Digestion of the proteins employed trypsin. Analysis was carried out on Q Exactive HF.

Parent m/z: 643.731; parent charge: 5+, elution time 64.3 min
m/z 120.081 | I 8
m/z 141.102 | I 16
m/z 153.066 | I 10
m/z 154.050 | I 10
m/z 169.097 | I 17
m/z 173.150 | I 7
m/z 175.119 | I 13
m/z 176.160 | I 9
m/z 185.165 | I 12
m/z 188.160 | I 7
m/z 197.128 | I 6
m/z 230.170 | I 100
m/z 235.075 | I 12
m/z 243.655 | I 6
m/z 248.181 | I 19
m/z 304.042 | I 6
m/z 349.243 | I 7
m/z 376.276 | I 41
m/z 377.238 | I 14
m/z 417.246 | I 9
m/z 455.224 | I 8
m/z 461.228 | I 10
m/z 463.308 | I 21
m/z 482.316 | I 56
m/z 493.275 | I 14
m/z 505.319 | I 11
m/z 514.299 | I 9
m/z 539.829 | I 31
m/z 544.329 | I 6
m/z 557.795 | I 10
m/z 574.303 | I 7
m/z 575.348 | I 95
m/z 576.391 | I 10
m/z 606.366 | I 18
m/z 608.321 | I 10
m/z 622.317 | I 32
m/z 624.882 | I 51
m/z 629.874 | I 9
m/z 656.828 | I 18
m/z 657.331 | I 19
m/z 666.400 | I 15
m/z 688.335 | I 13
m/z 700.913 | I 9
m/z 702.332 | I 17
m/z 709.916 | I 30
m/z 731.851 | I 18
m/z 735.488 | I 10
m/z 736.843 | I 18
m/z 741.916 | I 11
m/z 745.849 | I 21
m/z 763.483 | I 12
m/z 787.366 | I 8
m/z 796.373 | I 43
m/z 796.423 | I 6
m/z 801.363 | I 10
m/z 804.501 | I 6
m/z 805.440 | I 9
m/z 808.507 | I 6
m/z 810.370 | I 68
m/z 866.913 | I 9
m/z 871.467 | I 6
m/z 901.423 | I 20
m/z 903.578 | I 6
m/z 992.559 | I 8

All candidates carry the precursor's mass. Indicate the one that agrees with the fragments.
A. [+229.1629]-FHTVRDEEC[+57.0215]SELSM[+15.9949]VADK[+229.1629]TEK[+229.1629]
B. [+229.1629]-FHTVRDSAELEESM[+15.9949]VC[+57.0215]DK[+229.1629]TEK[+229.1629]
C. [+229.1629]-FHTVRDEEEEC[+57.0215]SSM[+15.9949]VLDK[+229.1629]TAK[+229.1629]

[+229.1629]-FHTVRDEEC[+57.0215]SELSM[+15.9949]VADK[+229.1629]TEK[+229.1629], labeled A. The b and y ion matches total 17 for A, 8 for B and 6 for C.

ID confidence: 99%
Labelled peaks: 230.170 = cleaved tag; 575.348 = y6++; 810.370 = b11++; 482.316 = y4++; 624.882 = y7++; 376.276 = y1+; 622.317 = b8++; 539.829 = y5++; 709.916 = y9-CH4SO++; 745.849 = b10++; 901.423 = b13-H2O++; 736.843 = b10-H2O++; 606.366 = y3+; 702.332 = b9++; 377.238 = b1+; 493.275 = b6++; 235.075 = internal SM[+15.9949]; 505.319 = y2+; 741.916 = y9++; 801.363 = b11-H2O++; 557.795 = b7++; 514.299 = b2+; 866.913 = b12++; 120.081 = immonium F; 349.243 = a1+; 544.329 = internal ADK[+229.1629]